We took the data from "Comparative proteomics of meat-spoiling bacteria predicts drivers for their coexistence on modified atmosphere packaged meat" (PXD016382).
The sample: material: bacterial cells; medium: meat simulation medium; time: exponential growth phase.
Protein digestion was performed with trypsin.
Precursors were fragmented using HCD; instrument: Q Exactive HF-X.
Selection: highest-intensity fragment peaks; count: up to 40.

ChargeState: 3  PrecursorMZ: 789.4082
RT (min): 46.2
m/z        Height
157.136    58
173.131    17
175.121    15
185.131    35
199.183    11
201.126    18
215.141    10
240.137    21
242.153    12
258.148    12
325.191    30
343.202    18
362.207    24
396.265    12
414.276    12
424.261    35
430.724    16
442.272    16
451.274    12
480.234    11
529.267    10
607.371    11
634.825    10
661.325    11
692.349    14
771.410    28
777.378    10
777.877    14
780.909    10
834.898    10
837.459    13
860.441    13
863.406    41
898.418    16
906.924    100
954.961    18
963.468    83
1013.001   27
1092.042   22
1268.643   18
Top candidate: ALGTVISGNGNNGMDKTEGVIYR (confidence 90%)
Elemental formula: C99H164N30O35S; Calculated monoisotopic mass: 2365.1696 Da; Bond coverage: 10 of 22; Protein: Lipid II isoglutaminyl synthase (glutamine-hydrolyzing) subunit GatD (gatD, A0AB35G1G4); Species: Leuconostoc gelidum
Ion assignments: 157.136 (a2), 175.121 (y1), 185.131 (b2), 240.137 (internal-GTV-H2O), 242.153 (b3), 258.148 (internal-GTV), 325.191 (b4-H2O), 343.202 (b4), 414.276 (a5), 424.261 (b5-H2O), 442.272 (b5), 451.274 (y3), 607.371 (y5), 634.825 (y11++), 777.378 (y14++), 777.877 (y14++ iso1), 837.459 (y7), 1268.643 (y11)